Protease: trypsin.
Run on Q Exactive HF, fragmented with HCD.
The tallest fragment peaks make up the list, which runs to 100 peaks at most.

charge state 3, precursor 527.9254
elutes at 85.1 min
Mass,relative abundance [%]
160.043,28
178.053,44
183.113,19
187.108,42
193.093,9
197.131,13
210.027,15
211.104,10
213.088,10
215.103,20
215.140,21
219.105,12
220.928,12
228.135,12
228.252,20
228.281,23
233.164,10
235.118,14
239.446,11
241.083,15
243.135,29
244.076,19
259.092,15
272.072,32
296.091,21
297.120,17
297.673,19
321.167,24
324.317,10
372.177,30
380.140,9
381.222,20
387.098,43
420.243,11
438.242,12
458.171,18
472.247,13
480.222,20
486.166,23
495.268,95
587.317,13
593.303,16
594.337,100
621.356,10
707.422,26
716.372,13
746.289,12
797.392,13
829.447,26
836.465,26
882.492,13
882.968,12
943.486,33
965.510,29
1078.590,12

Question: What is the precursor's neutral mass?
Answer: Mass (neutral) 1580.754 Da, computed as (m/z − 1.00728) × 3.

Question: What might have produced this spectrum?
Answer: EC[Carbamidomethyl]DVLEEIVGGPHK (very high)

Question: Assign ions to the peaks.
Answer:
594.34,y6
495.27,y5
387.10,b3-H2O
272.07,b2-H2O
372.18,internal LEE
965.51,y9
836.47,y8
707.42,y7
486.17,b4-H2O
381.22,y3
297.67,y6^2
438.24,y4
1078.59,y10

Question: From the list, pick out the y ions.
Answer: y3, y4, y5, y6, y7, y8, y9 and y10.

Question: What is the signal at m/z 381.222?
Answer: m/z 381.222 represents y3, namely the last 3 residues (PHK), charge 1+.

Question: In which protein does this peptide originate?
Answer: Xylulose kinase (DBV15_11805, A0A4S2KEL4, Temnothorax longispinosus), residues 52 to 65.